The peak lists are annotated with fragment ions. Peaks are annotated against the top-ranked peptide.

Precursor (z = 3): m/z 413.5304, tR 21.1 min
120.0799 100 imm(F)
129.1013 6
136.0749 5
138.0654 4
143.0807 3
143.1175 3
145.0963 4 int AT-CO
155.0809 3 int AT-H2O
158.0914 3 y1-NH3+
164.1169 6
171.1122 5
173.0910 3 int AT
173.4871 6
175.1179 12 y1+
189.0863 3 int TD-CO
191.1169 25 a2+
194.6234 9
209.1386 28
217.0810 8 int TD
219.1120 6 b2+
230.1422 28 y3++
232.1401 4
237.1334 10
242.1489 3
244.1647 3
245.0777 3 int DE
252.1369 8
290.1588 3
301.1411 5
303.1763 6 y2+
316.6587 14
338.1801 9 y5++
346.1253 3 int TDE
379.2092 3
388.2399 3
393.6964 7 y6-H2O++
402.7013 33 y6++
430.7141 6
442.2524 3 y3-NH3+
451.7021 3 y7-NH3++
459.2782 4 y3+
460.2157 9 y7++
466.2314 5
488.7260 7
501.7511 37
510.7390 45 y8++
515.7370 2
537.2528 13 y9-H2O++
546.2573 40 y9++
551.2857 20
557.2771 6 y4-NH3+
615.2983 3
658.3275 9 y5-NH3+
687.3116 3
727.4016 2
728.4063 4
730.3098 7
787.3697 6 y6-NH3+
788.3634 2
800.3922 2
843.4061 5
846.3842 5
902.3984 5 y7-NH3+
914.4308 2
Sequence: FATDETDRQR, probability 0.99
Modifications: none; Formula: C50H79N17O20; Monoisotopic mass: 1237.5687 Da; Mass error: +0.5 ppm; Intensity explained: 62%; Cleavages seen: 8 of 9; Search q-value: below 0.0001; Source protein: Nitric oxide synthase, inducible (Nos2, P29477); Position in protein: 843-852; Precursor neutral mass: 1237.569 Da

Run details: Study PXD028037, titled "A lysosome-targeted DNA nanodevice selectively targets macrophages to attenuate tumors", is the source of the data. The material is from Mus musculus. Cells lysed in 4% sodium deoxycholate, reduced with DTT, alkylated with iodoacetamide, trypsin digested overnight, SDC removed by TFA precipitation, desalted on Oasis HLB µElution plate; LC-MS/MS on Orbitrap Fusion Lumos. enzyme=trypsin. Acquisition: HCD on Orbitrap Fusion Lumos.